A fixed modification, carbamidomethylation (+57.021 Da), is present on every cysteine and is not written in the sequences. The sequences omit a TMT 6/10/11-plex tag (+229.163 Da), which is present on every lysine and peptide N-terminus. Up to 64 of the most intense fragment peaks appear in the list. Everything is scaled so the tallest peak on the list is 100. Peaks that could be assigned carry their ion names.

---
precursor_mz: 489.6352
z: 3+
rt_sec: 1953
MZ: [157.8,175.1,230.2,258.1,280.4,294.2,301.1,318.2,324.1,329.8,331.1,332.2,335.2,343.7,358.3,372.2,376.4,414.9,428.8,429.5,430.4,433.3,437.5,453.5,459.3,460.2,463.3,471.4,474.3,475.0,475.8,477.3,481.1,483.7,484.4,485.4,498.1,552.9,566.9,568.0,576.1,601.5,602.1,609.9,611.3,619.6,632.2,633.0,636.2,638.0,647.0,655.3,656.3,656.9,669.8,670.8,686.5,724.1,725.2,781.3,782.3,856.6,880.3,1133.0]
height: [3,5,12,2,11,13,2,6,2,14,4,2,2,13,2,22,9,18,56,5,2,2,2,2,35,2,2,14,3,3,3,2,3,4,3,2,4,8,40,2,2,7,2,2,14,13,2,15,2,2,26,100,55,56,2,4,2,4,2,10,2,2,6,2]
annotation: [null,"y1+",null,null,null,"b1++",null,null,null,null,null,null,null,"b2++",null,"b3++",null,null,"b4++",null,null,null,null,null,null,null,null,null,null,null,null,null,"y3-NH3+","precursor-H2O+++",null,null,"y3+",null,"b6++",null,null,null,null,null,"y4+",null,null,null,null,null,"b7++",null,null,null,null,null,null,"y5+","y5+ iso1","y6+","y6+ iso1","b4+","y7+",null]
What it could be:
* KVGILYCR | 0.99
Modified residues: only the fixed ones; Calculated monoisotopic mass: 1465.8845 Da; Error: -0.5 ppm; Explained intensity: 33%; Backbone bonds with an ion: 7 of 7; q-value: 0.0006; Measured neutral mass: 1465.884 Da; Stretches of unproven order: none

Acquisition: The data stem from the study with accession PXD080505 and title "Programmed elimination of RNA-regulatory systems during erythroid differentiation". Organisms in this study: Homo sapiens and Mus musculus. Sample details: material: sorted blood reticulocytes; method: TMT multiplexed, SPS-MS3 with FAIMS; fraction: BPRP fraction 10. Peptides were produced with trypsin as the protease. Tandem mass spectra were obtained by CID. The fragment scans are low resolution (about ±0.5 m/z).